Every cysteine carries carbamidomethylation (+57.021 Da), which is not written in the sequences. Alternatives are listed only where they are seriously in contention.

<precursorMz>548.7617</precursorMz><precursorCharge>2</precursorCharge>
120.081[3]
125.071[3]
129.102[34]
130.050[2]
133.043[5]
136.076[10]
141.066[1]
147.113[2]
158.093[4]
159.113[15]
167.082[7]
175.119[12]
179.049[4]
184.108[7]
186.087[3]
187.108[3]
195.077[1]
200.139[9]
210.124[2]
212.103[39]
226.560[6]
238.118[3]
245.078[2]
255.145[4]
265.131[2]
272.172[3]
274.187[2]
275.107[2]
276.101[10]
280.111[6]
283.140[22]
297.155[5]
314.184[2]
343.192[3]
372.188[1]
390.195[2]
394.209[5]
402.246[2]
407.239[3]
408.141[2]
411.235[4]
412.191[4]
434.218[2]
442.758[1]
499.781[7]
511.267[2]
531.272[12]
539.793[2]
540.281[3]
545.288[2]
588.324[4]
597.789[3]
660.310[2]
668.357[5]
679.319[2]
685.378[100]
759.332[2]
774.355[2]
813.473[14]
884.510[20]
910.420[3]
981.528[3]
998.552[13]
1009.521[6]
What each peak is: -
Proposed peptide: unknown
Observed mass: 1095.509 Da

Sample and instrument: In terms of species, the sample is from Fervidobacterium changbaicum. Sample conditions: strain: CBS-1; genome: CP026721. Enzymatic digestion was performed using trypsin. Spectra from Orbitrap Exploris 480.